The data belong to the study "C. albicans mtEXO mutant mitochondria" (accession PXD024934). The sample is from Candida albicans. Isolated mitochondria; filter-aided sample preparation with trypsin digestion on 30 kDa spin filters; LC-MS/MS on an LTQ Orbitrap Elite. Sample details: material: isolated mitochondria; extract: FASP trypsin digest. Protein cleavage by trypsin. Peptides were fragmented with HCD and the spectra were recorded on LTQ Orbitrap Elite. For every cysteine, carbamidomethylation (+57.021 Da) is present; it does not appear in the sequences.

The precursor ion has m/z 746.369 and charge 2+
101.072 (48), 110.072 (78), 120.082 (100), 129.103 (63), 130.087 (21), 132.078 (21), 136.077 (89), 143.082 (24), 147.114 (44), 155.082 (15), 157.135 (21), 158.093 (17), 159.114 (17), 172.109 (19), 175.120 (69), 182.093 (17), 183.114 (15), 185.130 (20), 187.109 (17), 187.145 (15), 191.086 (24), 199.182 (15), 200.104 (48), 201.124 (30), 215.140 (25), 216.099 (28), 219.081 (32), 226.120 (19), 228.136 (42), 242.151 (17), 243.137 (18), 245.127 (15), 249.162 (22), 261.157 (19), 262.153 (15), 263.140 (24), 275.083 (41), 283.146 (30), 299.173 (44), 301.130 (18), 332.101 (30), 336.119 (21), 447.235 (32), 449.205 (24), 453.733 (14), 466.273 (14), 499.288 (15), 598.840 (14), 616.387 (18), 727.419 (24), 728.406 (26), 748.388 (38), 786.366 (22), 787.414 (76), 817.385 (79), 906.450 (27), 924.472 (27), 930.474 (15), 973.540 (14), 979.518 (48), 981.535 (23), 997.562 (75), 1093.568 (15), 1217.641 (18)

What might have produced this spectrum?
NCGYPFHLQISR [99%]

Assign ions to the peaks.
101.072 Q immonium | 110.072 H immonium | 120.082 F immonium | 136.077 Y immonium | 158.093 y1-17 | 175.120 y1 | 245.127 y2-17 | 262.153 y2 | 275.083 b2 | 332.101 b3 | 499.288 y8^2+ | 616.387 y5 | 997.562 y8 | 1217.641 y10